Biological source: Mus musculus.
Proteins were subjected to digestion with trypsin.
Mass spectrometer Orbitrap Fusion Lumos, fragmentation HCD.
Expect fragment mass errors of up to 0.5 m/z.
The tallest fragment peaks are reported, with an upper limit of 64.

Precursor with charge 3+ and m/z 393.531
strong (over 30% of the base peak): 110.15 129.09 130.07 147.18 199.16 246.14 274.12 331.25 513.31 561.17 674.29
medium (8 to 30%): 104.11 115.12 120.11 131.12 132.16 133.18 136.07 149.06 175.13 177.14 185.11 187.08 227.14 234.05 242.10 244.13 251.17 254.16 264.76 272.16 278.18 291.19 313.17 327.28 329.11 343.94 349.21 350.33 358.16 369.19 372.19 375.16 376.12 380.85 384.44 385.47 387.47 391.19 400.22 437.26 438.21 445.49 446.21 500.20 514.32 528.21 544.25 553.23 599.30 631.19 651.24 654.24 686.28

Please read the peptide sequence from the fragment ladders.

With a charge of 3+, the precursor at m/z 393.531 amounts to 1177.571 Da as a neutral molecule.

From the C-terminus, the y series, with water plus one proton (19.018) as its origin:
y1 147.18: +128.16 = K/Q
y2 278.18: +131.00 = M
y3 391.19: +113.01 = L/I
y4 528.21: +137.02 = H
y5 599.30: +71.09 = A
y6 686.28: +86.98 = S
Between the last y ion and the whole peptide (MH+): 492.30 = a gap, left open

Sequence with mass gaps: [492.30 Da]SAHLM(K/Q). Any L could be I.

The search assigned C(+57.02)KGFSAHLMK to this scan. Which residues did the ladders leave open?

C(+57.02)KGF weighs 492.215, for the gap of 492.30.
The whole peptide comes to 1177.574 Da, against 1177.571 measured.

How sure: 99%
Peak identities: imm M = 104.11 | imm H = 110.15 | imm F = 120.11 | y1-H2O = 129.09 | y1 = 147.18 | y2 = 278.18 | y6(2+) = 343.94 | y3 = 391.19 | y4 = 528.21 | y5 = 599.30 | b6 = 651.24 | y6 = 686.28